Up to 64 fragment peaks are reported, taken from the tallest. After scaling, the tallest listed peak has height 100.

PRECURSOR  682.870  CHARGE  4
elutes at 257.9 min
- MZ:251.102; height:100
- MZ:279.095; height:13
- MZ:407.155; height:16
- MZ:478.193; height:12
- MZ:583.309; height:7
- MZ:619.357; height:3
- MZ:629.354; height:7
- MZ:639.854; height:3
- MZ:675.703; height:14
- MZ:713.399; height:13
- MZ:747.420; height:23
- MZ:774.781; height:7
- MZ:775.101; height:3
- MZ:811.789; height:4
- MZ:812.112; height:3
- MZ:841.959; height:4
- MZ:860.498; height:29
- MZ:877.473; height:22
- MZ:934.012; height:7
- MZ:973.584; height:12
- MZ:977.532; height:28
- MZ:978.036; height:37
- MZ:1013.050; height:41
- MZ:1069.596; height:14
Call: DYQALLASIAGRPDFHLIQTVMLR (very strong, 99%)
Chemical formula: C123H198N34O34S
Monoisotopic mass: 2727.4530 Da
Share of listed intensity explained: 95%
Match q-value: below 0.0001
Species: Pseudomonas putida
Neutral mass: 2727.451 Da
Order taken from the database: D1-Y2, G11-D14, F15-H16, T20-R24
Matched peaks:
* 251.102 = a2
* 279.095 = b2
* 407.155 = b3
* 478.193 = b4
* 619.357 = y5
* 629.354 = y10^2+
* 675.703 = y18^3+
* 713.399 = y19^3+
* 747.420 = y6
* 774.781 = y21^3+
* 841.959 = y14^2+
* 860.498 = y7
* 877.473 = y15^2+
* 934.012 = y16^2+
* 973.584 = y8
* 977.532 = y17^2+
* 978.036 = y17^2+ isotope
* 1013.050 = y18^2+
* 1069.596 = y19^2+

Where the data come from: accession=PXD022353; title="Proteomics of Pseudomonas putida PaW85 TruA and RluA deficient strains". Origin (species): Pseudomonas putida KT2440. Sample details: strain: PaW85 (KT2440 isogenic); material: whole cells; genotype: wild type; medium: M9 glucose + casamino acids; time: mid-log phase. Peptides were produced with trypsin as the protease. Note that the instrument was LTQ Orbitrap XL.